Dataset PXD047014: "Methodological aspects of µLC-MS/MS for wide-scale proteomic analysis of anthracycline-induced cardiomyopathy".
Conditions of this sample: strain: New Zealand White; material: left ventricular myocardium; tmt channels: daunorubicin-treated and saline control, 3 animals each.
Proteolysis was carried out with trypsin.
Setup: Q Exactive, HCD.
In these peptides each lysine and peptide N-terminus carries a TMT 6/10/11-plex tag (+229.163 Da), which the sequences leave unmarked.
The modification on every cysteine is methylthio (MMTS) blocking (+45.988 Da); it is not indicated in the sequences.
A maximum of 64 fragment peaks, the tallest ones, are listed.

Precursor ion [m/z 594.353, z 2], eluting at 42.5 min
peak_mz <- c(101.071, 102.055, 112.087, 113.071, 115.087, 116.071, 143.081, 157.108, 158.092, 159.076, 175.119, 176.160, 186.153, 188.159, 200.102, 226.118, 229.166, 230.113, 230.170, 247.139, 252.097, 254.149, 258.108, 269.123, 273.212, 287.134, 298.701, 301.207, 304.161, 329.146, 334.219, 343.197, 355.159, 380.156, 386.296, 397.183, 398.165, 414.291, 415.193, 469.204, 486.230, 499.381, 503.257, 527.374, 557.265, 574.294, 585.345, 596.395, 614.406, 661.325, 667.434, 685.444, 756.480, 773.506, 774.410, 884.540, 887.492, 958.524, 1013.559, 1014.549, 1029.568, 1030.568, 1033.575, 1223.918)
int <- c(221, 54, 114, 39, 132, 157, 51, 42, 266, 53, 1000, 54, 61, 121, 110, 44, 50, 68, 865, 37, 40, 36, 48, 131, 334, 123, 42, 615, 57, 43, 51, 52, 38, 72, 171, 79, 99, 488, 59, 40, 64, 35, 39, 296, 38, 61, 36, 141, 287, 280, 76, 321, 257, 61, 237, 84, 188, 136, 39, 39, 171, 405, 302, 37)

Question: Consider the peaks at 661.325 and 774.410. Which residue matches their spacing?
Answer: The residue matching the gap of 113.085 is leucine or isoleucine (L/I), residue mass 113.084.

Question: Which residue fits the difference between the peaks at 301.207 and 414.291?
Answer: The spacing of 113.084 matches leucine or isoleucine (L/I), whose residue mass is 113.084.

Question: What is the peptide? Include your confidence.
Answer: ALISAAQER (0.99)

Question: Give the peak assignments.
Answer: 101.071 (Imm-Q) | 102.055 (Imm-E) | 112.087 (Imm-R-NH3) | 115.087 (int(AA-CO)) | 143.081 (int(AA)) | 157.108 (y1-H2O) | 158.092 (y1-NH3) | 159.076 (int(SA)) | 175.119 (y1) | 200.102 (int(AQ)) | 230.113 (int(SAA)) | 230.170 (tag ion) | 258.108 (int(QE)) | 273.212 (a1) | 287.134 (y2-NH3) | 301.207 (b1) | 304.161 (y2) | 329.146 (int(AQE)) | 343.197 (int(ISAA)) | 386.296 (a2) | 414.291 (b2) | 415.193 (y3-NH3) | 486.230 (y4-NH3) | 499.381 (a3) | 503.257 (y4) | 527.374 (b3) | 557.265 (y5-NH3) | 574.294 (y5) | 585.345 (p-H2O²⁺) | 596.395 (b4-H2O) | 614.406 (b4) | 661.325 (y6) | 667.434 (b5-H2O) | 685.444 (b5) | 756.480 (b6) | 774.410 (y7) | 884.540 (b7) | 887.492 (y8)

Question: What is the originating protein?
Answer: Albumin (ALB, G1U9S2), residues 213 to 221.

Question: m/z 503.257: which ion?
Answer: At m/z 503.257 the ion is y4, which denotes the last 4 residues (AQER), charge 1+.